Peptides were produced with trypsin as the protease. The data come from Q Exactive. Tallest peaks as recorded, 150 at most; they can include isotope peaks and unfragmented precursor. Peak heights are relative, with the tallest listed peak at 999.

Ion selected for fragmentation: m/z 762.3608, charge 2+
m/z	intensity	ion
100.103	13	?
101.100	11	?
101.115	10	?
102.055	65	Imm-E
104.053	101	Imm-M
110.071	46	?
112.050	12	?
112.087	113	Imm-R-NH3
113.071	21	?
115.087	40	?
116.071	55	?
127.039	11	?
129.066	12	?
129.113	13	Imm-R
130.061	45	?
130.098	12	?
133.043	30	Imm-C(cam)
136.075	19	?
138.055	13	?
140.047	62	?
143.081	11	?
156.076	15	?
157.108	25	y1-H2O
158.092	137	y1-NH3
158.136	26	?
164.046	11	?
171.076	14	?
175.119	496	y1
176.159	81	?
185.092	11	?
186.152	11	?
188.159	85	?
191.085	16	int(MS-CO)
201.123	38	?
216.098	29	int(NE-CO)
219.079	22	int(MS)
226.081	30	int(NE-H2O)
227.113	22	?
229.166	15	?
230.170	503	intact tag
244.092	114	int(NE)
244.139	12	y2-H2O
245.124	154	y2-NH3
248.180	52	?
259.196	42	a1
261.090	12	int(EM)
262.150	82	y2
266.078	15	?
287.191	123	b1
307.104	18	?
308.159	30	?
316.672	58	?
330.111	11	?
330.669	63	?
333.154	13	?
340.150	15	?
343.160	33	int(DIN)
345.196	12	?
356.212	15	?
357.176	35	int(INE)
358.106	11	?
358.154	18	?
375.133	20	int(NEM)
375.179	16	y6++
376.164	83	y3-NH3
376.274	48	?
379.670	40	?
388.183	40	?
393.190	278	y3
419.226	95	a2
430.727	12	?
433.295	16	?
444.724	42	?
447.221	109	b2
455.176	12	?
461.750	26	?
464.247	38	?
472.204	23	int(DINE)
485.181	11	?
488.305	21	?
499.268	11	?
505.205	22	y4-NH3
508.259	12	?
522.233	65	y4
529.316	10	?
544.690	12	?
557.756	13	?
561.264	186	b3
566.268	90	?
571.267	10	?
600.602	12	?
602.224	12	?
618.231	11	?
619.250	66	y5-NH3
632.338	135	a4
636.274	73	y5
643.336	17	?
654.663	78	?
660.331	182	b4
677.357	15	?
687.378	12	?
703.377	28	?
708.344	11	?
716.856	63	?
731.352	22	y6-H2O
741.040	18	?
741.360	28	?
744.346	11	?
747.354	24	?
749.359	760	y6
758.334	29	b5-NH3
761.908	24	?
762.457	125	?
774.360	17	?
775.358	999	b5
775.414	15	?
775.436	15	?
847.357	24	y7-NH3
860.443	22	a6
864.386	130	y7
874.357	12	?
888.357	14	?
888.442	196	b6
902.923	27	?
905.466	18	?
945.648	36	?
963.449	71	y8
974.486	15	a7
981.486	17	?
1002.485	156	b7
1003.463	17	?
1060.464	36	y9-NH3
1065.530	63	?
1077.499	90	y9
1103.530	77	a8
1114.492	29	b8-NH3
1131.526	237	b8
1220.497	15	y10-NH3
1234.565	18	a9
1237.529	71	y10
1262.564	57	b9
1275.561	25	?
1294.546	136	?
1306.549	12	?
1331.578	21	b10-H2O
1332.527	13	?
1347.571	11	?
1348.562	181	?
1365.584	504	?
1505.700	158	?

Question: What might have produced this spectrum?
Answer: [TMT6plex]-GC[Carbamidomethyl]NVDINEMSR, probability 0.99

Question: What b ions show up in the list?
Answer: b1, b2, b3, b4, b5, b6, b7, b8 and b9.

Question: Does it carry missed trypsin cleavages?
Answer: No site was missed.